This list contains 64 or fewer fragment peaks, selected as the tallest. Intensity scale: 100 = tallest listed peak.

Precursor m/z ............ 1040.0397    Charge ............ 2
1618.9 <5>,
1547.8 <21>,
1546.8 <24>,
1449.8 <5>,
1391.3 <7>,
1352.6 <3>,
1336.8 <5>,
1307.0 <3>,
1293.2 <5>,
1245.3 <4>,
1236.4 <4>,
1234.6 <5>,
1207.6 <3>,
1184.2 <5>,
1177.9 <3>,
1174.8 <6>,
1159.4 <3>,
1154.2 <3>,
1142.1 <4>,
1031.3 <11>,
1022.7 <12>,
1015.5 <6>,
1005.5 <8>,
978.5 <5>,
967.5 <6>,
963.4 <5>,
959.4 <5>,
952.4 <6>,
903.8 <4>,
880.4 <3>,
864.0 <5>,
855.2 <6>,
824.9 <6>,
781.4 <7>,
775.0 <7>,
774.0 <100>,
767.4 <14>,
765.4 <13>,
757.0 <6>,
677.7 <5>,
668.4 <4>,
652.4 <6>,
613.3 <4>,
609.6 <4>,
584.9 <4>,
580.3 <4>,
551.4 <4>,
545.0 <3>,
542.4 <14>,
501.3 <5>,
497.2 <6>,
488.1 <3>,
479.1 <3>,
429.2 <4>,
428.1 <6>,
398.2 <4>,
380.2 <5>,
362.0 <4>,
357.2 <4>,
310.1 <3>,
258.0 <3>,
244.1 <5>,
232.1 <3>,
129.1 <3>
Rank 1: SSSVTAPPQQESLPQPGLQK
Est. probability: 90%
Other candidates: nothing close
PTMs: none
Formula: C89H147N25O32
Share of listed intensity explained: 47%
Backbone bonds with an ion: 7 of 19
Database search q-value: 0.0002
Observed mass: 2078.065 Da
Fragment annotation: y5 = 542.4; y7 +PQ = 767.4; y8 +L = 880.4; y9 +S = 967.5; y12 +QQE = 1352.6; y13 +P = 1449.8; y14 +P = 1546.8; y14 2+ = 774.0; y1-H2O = 129.1; y6-H2O = 652.4; y11-NH3 = 1207.6; b3-H2O = 244.1; p-H2O 2+ = 1031.3; y14 iso1 = 1547.8

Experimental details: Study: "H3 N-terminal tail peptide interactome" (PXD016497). The material is from Xenopus laevis. Sample details: material: egg extract; extract: biotinylated H3.3 N-terminal tail peptide pull-down, streptavidin beads. Digestion protease: trypsin. Instrument: Orbitrap Fusion; fragmentation: HCD. Fragments were measured at unit resolution, so match them within 0.5 m/z.